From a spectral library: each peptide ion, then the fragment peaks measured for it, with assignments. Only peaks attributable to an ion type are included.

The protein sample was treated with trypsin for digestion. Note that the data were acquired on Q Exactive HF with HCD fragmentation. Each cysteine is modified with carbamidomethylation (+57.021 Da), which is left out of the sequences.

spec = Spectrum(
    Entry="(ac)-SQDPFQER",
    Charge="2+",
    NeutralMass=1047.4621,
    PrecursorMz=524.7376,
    data=[(120.081, 4, "imm. F"), (130.050, 10, "b1"), (158.092, 4, "y1-NH3"), (175.119, 19, "y1"), (185.092, 1, "int DP-CO"), (213.086, 1, "int DP"), (216.097, 4, "int QD-CO"), (217.133, 8, "int PF-CO"), (240.097, 23, "b2-H2O"), (241.081, 1, "b2-NH3"), (244.093, 13, "int QD"), (245.128, 6, "int PF"), (258.107, 4, "b2"), (276.135, 3, "int FQ"), (287.134, 2, "y2-NH3"), (304.161, 8, "y2"), (330.161, 1, "y5-NH3²⁺"), (338.674, 8, "y5²⁺"), (355.123, 2, "b3-H2O"), (373.134, 2, "b3"), (373.185, 7, "int PFQ"), (414.208, 1, "y3-H2O"), (415.193, 5, "y3-NH3"), (432.219, 13, "y3"), (451.209, 2, "y7-H2O²⁺"), (502.227, 3, "int PFQE"), (562.261, 2, "y4-NH3"), (579.287, 19, "y4"), (658.329, 2, "y5-H2O"), (659.314, 9, "y5-NH3"), (676.340, 100, "y5"), (791.366, 8, "y6"), (902.394, 2, "y7-NH3")]
)
Probability: 99%